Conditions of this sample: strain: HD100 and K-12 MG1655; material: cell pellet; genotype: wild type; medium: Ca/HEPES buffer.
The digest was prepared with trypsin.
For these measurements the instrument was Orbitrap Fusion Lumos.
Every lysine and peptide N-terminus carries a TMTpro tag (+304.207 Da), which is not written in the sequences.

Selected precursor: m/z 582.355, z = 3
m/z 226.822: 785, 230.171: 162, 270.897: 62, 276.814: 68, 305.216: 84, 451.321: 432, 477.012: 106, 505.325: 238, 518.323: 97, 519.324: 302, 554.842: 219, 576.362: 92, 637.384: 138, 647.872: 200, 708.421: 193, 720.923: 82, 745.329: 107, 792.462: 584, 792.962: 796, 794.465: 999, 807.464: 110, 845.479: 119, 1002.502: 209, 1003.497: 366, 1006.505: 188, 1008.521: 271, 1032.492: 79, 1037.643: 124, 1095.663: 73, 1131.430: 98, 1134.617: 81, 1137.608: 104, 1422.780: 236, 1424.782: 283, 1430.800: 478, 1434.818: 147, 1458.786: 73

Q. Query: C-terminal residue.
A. That is lysine (K).

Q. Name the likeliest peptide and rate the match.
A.
- KYHAADK 0.95

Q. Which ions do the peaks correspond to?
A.
451.321: y1 +K
637.384: y3 +AD
708.421: y4 +A
845.479: y5 +H
1037.643: b3 +KYH
519.324: b3 2+
554.842: b4 2+ +A
647.872: b6 2+ +AD
305.216: whole tag